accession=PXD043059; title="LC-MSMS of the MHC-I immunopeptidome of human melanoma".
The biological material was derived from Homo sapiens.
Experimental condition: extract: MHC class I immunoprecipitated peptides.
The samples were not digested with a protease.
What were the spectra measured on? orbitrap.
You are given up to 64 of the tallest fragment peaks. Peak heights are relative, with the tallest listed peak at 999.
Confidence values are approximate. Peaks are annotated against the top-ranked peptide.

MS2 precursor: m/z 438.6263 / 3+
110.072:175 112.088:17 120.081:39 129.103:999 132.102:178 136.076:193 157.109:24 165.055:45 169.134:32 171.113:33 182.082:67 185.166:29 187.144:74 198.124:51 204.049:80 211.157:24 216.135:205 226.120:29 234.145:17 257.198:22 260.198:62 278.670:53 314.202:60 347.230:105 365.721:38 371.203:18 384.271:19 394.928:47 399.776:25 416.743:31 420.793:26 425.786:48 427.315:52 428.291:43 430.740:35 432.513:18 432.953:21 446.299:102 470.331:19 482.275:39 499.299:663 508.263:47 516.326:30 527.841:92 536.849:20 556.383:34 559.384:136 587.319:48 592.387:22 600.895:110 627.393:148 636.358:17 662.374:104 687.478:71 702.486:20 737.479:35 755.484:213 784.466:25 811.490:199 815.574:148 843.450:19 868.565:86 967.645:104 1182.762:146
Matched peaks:
  132.10 y(1) +L
  260.20 y(2) +K
  347.23 y(3) +S
  446.30 y(4) +V
  559.38 y(5) +I
  687.48 y(6) +K
  815.57 y(7) +K
  384.27 b(3) +RVK
  499.30 b(4) +D
  627.39 b(5) +K
  314.20 b(5)++
  755.48 b(6) +K
  967.65 b(8) +IV
  527.84 b(9)++ +S
  1182.76 b(10) +K
  428.29 y(4)-H2O
  399.78 y(7)-NH3++
  482.28 b(4)-NH3
  737.48 b(6)-H2O
  425.79 b(7)-H2O++
  432.95 prec-NH3+++
  198.12 int. SK-H2O
  216.14 int. SK
  257.20 int. KK
  112.09 immonium R-NH3
Best match: RVKDKKIVSKL
How sure: 0.99
Close rivals: nothing close
Modifications: none | Formula: C59H112N18O15 | Mass error: +1.2 ppm | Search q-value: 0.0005 | Protein match: Homeobox protein Hox-D13 (HOXD13, P35453) | Protein positions: 328-338 | Species: Homo sapiens